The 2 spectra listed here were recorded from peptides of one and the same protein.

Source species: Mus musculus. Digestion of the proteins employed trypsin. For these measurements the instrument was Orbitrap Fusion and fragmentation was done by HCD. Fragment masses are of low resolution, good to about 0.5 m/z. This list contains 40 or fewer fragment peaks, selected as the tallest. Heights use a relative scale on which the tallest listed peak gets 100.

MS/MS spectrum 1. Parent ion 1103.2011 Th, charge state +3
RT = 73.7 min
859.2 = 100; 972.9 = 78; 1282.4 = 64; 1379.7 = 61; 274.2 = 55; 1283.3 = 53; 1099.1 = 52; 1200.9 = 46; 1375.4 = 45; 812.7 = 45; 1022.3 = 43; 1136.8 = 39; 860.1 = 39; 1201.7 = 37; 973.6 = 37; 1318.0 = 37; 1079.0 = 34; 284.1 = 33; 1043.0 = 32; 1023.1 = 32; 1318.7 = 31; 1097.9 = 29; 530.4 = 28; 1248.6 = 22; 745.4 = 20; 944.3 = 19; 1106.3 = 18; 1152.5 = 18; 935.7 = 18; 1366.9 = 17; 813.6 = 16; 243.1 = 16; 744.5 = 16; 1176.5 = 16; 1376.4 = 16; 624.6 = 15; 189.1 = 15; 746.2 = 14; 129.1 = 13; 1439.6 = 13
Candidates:
1) STLEENAYEDIVGGLPKENPYEDVDLKNR, 99%
Labelled peaks: 530.4 y4, 744.5 y6, 1248.6 y10, 944.3 y16++, 972.9 y17++, 1022.3 y18++, 1200.9 y21++, 1318.0 y23++, 1439.6 y25++, 189.1 b2, 745.4 b7, 1152.5 b10, 973.6 b18++, 284.1 b3-H2O, 274.2 a3, 859.2 y7 or y14++, 1079.0 b20++ or y19++, 1282.4 y22++ or b23++

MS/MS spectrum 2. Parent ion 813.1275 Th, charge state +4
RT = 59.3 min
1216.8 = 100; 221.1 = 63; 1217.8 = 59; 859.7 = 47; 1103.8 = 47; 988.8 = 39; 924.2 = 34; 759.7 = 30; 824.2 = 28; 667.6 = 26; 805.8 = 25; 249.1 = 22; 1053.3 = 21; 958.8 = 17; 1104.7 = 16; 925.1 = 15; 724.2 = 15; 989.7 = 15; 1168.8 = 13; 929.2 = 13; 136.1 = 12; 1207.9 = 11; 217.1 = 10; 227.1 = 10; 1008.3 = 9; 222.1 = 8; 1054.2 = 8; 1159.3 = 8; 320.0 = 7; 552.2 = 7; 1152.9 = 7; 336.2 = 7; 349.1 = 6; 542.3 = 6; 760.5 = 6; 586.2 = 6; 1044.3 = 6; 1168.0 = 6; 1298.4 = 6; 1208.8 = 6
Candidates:
1) TFSECSYPETEEEAEALPGRDSLYRLEK, 99%
Labelled peaks: 667.6 y11++, 724.2 y12++, 759.7 y13++, 824.2 y14++, 859.7 y15++, 924.2 y16++, 988.8 y17++, 1053.3 y18++, 1103.8 y19++, 1168.0 y20++, 1216.8 y21++, 1298.4 y22++, 929.2 y24+++, 249.1 b2, 336.2 b3, 958.8 b17++, 1159.3 y20-H2O++, 1207.9 y21-H2O++, 221.1 a2, 136.1 imm(Y)

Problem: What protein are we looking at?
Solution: DENN domain-containing protein 2B (Dennd2b, Q924W7).

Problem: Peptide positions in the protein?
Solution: TFSECSYPETEEEAEALPGRDSLYRLEK (228-255), STLEENAYEDIVGGLPKENPYEDVDLKNR (478-506).

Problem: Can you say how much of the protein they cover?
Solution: In residues: 57 of 1134, or 5%.